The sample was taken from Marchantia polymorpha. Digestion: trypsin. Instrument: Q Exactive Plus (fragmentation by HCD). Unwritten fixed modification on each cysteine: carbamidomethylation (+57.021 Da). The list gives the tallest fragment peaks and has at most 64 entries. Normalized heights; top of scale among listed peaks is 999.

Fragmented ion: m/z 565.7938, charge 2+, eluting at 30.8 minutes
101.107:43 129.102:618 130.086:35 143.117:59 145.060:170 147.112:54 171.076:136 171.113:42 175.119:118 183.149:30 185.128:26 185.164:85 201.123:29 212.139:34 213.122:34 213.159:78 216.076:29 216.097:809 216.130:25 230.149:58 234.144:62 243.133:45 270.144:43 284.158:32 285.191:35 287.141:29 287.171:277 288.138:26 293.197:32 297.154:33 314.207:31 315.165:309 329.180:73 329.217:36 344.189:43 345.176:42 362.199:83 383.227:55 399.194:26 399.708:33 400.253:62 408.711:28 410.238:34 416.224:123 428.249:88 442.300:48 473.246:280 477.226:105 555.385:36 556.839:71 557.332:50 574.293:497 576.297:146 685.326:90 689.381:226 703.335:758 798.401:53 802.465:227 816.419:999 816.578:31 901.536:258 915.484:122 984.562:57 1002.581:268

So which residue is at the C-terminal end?
That is arginine (R).

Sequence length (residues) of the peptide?
The peptide is 12 residues long.

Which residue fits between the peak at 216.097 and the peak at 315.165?
gap=99.068; residue=valine (V); residue mass=99.068

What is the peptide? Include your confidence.
SGAVLETGPGSR 99%

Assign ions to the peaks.
m/z 143.117: internal-AV-CO
m/z 145.060: b2+
m/z 171.113: internal-AV
m/z 175.119: y1+
m/z 185.164: internal-VL-CO
m/z 213.159: internal-VL
m/z 216.097: b3+
m/z 243.133: internal-LE
m/z 287.171: a4+
m/z 297.154: b4-H2O+
m/z 315.165: b4+
m/z 399.194: y4-NH3+
m/z 399.708: y8-H2O++
m/z 400.253: a5+
m/z 408.711: y8++
m/z 410.238: b5-H2O+
m/z 416.224: y4+
m/z 428.249: b5+
m/z 473.246: y5+
m/z 574.293: y6+
m/z 685.326: y7-H2O+
m/z 703.335: y7+
m/z 798.401: y8-H2O+
m/z 816.419: y8+
m/z 915.484: y9+

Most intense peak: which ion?
It is y8+ at m/z 816.419: the last 8 residues (LETGPGSR), charge 1+.

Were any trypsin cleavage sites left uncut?
There are none.

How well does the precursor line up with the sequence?
The error is +0.3 ppm, given a calculated m/z of 565.7937.

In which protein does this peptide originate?
MOSC domain-containing protein (AXG93_4666s1320, A0A176W3I8), residues 250 to 261.